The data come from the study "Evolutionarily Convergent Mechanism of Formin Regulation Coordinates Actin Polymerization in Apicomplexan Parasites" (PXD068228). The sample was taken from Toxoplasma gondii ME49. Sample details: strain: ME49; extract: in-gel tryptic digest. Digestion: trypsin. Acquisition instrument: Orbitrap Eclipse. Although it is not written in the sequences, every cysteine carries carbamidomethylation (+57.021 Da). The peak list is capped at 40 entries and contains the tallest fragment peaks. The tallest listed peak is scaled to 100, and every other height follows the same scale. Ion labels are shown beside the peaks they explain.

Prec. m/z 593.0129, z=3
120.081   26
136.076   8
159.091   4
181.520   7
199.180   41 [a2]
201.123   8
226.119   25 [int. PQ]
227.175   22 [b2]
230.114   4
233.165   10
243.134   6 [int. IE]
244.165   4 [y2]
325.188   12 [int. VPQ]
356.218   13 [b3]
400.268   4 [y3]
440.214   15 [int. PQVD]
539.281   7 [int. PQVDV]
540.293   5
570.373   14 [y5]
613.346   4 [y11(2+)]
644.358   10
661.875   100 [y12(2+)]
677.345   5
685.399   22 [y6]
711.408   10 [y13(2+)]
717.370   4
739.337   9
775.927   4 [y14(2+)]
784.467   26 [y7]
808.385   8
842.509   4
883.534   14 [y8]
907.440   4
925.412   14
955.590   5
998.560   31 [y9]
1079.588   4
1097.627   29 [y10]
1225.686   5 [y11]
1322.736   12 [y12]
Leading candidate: IIEVPQVDVVDAVRPK
Confidence in the match: very strong
Next best: nothing close
Elemental formula: C80H137N21O24; From protein: Alveolin domain containing intermediate filament IMC6 (IMC6, S8F8Q1); Residues: 144-159; Order taken from the database: A12-V13, P15-K16